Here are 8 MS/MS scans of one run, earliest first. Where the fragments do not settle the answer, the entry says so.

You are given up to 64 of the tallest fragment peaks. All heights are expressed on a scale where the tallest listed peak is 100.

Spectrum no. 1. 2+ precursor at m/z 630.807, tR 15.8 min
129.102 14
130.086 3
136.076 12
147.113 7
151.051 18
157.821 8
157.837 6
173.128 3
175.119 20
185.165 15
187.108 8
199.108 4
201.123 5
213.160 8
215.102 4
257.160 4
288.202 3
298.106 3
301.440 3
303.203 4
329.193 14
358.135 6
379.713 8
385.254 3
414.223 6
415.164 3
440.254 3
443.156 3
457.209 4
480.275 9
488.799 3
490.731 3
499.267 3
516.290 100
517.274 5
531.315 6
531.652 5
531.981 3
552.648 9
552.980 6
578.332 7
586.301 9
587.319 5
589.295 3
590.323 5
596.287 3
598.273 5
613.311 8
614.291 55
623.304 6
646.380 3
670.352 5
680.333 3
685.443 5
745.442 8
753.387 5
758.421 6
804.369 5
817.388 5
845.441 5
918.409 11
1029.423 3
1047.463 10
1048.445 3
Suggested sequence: VLENSEC(+57.02)VPGR via the M+1 peak (prob. 99%)
Share of listed intensity explained: 15% | Species: Danio rerio
Peak assignments:
175.119,y1
185.165,a2
329.193,y3
918.409,y8
1047.463,y9
213.160,b2
804.369,y7

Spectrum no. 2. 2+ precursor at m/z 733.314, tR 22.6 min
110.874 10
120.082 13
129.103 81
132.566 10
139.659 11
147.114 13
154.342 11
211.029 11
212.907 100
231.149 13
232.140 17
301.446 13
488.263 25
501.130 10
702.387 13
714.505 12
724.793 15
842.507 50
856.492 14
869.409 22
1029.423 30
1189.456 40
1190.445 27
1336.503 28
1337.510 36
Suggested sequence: KFC(+57.02)C(+57.02)C(+57.02)SYNIGR via the M+1 peak (prob. 99%)
Share of listed intensity explained: 16% | Species: Danio rerio
Peak assignments:
1189.456,y9
1029.423,y8
232.140,y2
120.082,F immonium

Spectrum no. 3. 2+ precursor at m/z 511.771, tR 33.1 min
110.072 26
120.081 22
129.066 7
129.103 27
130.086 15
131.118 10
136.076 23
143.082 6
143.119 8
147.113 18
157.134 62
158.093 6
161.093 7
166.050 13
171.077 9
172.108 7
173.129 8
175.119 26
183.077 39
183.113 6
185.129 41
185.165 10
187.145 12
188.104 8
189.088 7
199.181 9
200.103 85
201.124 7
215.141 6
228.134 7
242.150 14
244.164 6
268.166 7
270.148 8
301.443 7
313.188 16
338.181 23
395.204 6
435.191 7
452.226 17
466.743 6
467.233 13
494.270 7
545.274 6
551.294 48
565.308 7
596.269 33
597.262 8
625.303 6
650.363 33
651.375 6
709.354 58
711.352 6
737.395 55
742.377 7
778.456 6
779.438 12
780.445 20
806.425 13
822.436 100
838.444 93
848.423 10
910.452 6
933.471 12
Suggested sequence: AQLLEEYR via the M+1 peak (prob. 99%)
Share of listed intensity explained: 36% | Species: Danio rerio
Peak assignments:
822.436,y6
200.103,b2
709.354,y5
183.077,b2-NH3
596.269,y4
175.119,y1
136.076,Y immonium
338.181,y2
313.188,b3
933.471,y7-NH3
172.108,a2
158.093,y1-NH3
466.743,y7-H2O++

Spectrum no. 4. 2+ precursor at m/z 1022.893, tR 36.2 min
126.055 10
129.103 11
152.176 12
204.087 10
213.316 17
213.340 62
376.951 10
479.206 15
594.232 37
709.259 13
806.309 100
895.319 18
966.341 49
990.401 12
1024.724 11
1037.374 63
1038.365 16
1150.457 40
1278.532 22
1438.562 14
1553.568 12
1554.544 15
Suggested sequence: GFTGEDC(+57.02)GALAC(+57.02)PN(+0.98)DC(+57.02)SGR (prob. 99%)
Share of listed intensity explained: 69% | Species: Danio rerio
Peak assignments:
806.309,y7
1037.374,y9
966.341,y8
1150.457,y10
594.232,y5
1278.532,y12
895.319,b9
479.206,y4
1438.562,y13
709.259,y6
990.401,b10-H2O
1553.568,y14

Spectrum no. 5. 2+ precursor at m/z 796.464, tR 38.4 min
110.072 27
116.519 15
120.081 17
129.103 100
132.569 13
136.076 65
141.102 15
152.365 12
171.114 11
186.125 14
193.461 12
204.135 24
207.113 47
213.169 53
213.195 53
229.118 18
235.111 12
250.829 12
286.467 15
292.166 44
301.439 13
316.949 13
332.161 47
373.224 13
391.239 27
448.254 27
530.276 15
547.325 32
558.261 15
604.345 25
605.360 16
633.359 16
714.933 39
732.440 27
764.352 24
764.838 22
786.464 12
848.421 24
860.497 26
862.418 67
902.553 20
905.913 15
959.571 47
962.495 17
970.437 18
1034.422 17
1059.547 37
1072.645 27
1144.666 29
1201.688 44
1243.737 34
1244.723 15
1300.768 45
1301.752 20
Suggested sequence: YKVEIVQK(+57.02)PFGVK (prob. 50%) or YKVEIVQKPFGVK(+57.02) (prob. 20%)
The site of the modification is ambiguous.
Peak assignments for the first candidate:
129.103,y1-H2O
136.076,Y immonium
959.571,y8
1300.768,y11
1201.688,y10
292.166,b2
714.933,y12++
547.325,y5
732.440,b6
1072.645,y9
391.239,b3
860.497,b7
120.081,F immonium
633.359,b5
373.224,b3-H2O

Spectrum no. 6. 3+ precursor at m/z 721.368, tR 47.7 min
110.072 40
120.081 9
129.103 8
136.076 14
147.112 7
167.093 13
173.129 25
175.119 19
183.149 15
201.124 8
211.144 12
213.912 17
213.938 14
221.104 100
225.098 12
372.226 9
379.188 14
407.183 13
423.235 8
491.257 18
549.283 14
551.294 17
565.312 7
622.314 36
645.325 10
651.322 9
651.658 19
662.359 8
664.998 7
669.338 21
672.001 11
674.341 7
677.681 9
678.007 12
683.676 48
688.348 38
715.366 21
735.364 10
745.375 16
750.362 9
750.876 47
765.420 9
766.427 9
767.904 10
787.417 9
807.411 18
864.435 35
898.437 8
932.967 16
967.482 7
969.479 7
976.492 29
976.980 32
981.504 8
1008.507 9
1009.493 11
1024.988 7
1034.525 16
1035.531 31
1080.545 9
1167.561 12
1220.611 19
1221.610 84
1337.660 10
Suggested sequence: LPSHNIYGLGEH(+57.02)VHQTFR (prob. 70%)
Peak assignments:
683.676,y17+++
750.876,y12++
110.072,H immonium
688.348,y5
622.314,y15+++
864.435,y14++
1035.531,b10-NH3
976.492,y16++
669.338,y11++
715.366,p-H2O+++
651.658,y16+++ isotope
175.119,y1
807.411,y13++
491.257,y7++
551.294,y4
1034.525,b10-H2O
932.967,y15++
183.149,a2
136.076,Y immonium
549.283,b5
225.098,SH internal
211.144,b2
1167.561,y9
645.325,b6-NH3
1337.660,y11
787.417,y6
651.322,y16+++
120.081,F immonium
423.235,y3
981.504,y7
662.359,b6
1024.988,y17++
967.482,y16-H2O++

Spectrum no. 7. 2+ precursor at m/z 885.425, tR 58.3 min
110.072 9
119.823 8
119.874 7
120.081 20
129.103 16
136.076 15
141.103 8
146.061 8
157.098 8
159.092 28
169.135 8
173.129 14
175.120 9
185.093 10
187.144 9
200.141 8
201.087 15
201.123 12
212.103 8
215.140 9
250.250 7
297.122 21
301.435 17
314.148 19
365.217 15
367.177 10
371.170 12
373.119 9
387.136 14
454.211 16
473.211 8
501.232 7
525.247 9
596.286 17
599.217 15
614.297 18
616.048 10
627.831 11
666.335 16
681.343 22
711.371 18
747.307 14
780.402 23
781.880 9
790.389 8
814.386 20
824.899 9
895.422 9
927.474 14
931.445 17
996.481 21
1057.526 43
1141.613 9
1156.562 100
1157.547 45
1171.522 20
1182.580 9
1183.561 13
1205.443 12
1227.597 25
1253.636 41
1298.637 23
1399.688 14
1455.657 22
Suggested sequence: SPWTAAPQYSGSFSGVK (prob. 90%)
Share of listed intensity explained: 35% | Species: Danio rerio
Peak assignments:
1156.562,y11
159.092,W immonium
1227.597,y12
1298.637,y13
681.343,y7
120.081,F immonium
614.297,b6
931.445,y9
596.286,b6-H2O
454.211,b4-H2O
129.103,y1-H2O
136.076,Y immonium
1399.688,y14
371.170,b3
185.093,b2
525.247,b5-H2O
157.098,a2

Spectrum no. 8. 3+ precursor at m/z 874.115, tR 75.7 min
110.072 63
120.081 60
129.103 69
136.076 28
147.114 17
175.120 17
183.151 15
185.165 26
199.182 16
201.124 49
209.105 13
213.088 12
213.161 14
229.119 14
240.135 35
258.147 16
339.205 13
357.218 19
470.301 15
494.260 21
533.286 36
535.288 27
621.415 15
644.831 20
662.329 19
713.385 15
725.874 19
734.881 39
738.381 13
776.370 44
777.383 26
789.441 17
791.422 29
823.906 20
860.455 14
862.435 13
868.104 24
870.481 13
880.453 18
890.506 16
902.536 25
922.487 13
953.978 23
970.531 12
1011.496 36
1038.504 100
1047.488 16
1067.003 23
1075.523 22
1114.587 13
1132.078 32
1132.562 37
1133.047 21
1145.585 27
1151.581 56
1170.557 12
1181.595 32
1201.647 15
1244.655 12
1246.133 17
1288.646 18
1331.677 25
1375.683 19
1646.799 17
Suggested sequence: KEVLQDFIGDVSHLYVNEGPFGR via the M+1 peak (prob. 99%)
Share of listed intensity explained: 71% | Species: Danio rerio
Peak assignments:
1038.504,y9
110.072,H immonium
120.081,F immonium
1151.581,y10
201.124,EV-CO internal
776.370,y7
734.881,b13++
533.286,y5
1011.496,y18++
240.135,b2-H2O
1132.078,y20++
1181.595,y21++
791.422,b14++
136.076,Y immonium
1145.585,b10
185.165,VL-CO internal
1331.677,b12
868.104,p-NH3+++
1067.003,y19-NH3++
953.978,y17++
1075.523,y19++
644.831,y11++
823.906,y15++
357.218,b3
662.329,y6
1375.683,y12
725.874,b13-H2O++
880.453,y16++
1288.646,y11
175.120,y1
1646.799,y15
1246.133,y22++
258.147,b2
713.385,b6
470.301,b4
860.455,b7
229.119,EV internal
213.161,VL internal
922.487,b16++
339.205,b3-H2O
1244.655,b11

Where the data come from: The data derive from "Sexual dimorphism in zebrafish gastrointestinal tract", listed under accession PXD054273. The sample comes from Danio rerio. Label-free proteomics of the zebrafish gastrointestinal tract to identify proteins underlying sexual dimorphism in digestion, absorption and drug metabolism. Recorded for this sample: material: gastrointestinal tract. Protease used: trypsin. The mass spectrometer used was Q Exactive HF, with HCD as the fragmentation method.